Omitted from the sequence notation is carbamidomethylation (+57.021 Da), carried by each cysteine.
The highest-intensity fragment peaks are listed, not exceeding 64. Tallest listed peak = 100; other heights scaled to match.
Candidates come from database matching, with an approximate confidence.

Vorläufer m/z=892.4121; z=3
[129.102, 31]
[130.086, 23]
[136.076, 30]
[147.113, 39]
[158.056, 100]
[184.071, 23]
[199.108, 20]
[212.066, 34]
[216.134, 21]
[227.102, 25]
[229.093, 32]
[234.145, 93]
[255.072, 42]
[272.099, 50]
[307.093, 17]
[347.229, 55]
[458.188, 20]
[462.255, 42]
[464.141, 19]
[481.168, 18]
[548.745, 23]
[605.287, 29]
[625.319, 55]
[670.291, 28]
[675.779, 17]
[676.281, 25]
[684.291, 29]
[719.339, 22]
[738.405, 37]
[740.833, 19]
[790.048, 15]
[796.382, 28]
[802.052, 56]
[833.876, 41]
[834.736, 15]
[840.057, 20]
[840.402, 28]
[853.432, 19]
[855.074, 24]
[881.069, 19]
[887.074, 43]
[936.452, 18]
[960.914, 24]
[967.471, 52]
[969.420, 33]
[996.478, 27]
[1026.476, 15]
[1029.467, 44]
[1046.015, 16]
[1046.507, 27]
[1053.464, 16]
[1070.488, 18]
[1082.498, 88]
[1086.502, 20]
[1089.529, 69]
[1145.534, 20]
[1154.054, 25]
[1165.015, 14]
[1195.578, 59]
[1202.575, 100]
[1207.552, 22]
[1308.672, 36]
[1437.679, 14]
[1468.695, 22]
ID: (carb)-NNPESVTREHCLIDNDIYDLSK (85%)
Modifications: carbamylation on the N-terminus
Chemical formula: C111H175N33O42S
Calculated monoisotopic mass: 2674.2293 Da
Share of listed intensity explained: 72%
Cleavages seen: 19 of 21
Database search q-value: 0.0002
Precursor neutral mass: 2674.214 Da
Labelled peaks: y1-H2O = 129.10; y1-NH3 = 130.09; Y immonium = 136.08; y1 = 147.11; b1 = 158.06; internal-PE-CO = 199.11; y2-H2O = 216.13; internal-PE = 227.10; y2 = 234.15; b2-NH3 = 255.07; b2 = 272.10; y3 = 347.23; internal-IDND = 458.19; y4 = 462.26; b4-NH3 = 481.17; y5 = 625.32; b11-NH3++ = 675.78; b11-NH3++ iso1 = 676.28; b6 = 684.29; y6 = 738.41; b12++ = 740.83; y20+++ = 802.05; y7 = 853.43; b16-NH3++ = 960.91; y8 = 967.47; b16++ = 969.42; y16++ = 996.48; y17++ = 1046.02; b9-NH3 = 1053.46; b9 = 1070.49; y9 = 1082.50; y18++ = 1089.53; y19-NH3++ = 1145.53; y19++ = 1154.05; b19++ = 1165.02; y10 = 1195.58; y20++ = 1202.58; b10 = 1207.55; y11 = 1308.67; y12 = 1468.70

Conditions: The digestion used trypsin. Acquisition: HCD on Orbitrap Exploris 480.